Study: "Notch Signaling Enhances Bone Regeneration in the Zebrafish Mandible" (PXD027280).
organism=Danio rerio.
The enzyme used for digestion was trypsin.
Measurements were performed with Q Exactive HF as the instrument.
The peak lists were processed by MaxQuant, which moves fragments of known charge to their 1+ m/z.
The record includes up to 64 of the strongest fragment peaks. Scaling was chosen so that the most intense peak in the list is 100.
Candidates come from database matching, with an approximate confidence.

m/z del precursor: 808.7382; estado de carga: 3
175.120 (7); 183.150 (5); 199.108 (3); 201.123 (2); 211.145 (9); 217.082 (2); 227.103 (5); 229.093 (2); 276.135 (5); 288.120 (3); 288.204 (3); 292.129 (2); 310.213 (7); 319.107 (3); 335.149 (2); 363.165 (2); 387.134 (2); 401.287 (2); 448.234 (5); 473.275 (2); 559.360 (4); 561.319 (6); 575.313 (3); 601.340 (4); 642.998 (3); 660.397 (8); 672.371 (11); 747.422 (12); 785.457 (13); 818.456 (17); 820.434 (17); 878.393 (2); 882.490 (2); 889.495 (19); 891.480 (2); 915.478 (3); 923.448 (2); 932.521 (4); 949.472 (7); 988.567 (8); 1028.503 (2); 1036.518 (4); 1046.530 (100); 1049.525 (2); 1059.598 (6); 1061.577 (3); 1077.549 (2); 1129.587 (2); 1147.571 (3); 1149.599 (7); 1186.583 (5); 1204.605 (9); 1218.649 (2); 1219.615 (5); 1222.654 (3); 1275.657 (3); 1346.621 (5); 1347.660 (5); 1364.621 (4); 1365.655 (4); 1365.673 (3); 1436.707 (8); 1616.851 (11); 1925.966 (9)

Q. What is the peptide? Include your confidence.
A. PLVYQALFQC[Carbamidomethyl]GTPEC[Carbamidomethyl]TSAILR
Match confidence: 99%

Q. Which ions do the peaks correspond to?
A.
ion	m/z
y1+	175.12
y2+	288.20
y3+	401.29
y5+	559.36
y6+	660.40
y7+	820.43
y8+	949.47
y9+	1046.53
y10+	1147.57
y11+	1204.61
y12+	1364.62
b2+	211.15
b3+	310.21
b4+	473.28
b5+	601.34
b6+	672.37
b7+	785.46
b8+	932.52
y9-H2O+	1028.50
y10-H2O+	1129.59
y11-H2O+	1186.58
y12-H2O+	1346.62
a2+	183.15
int. TP	199.11
int. PE	227.10
int. FQ	276.14
int. YQ	292.13
int. C[Carbamidomethyl]GT	319.11
int. YQA	363.17
int. PEC[Carbamidomethyl]	387.13

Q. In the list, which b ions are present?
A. b2, b3, b4, b5, b6, b7 and b8.